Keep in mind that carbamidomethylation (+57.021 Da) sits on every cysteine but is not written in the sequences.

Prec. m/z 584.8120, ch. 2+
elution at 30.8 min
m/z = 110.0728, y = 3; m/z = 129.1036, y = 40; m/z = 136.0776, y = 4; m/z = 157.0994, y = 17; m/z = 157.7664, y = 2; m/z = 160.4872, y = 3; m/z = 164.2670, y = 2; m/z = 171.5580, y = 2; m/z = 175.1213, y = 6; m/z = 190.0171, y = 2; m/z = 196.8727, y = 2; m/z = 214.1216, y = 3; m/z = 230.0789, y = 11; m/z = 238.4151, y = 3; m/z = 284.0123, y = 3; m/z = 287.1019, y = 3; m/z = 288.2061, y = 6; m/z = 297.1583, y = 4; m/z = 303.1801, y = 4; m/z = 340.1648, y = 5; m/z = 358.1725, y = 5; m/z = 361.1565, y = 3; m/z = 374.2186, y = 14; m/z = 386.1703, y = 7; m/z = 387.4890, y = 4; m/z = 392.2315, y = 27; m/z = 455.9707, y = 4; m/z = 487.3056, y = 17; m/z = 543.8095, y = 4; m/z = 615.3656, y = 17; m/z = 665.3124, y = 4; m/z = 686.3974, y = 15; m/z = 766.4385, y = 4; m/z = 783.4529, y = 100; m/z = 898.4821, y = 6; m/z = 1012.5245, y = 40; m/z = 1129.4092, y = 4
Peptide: GVGGDPAQLAQR
Probability: 99%
Not ruled out: none close
Modifications: none; Molecular formula: C48H81N17O17; Error: +8.4 ppm; Backbone bonds with an ion: 10 of 11; Source protein: Syntaxin-7 (STX7, O15400); Taxon: Homo sapiens
Assigned peaks: 783.4529 (y7), 1012.5245 (y10), 129.1036 (a2), 392.2315 (y7^2), 487.3056 (y4), 157.0994 (b2), 615.3656 (y5), 686.3974 (y6), 374.2186 (y3), 230.0789 (internal GGD), 386.1703 (b5), 898.4821 (y8), 175.1213 (y1), 297.1583 (internal PAQ), 303.1801 (y2), 766.4385 (y7-NH3), 214.1216 (b3)

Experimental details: The sample is from Homo sapiens. Fragmented by HCD.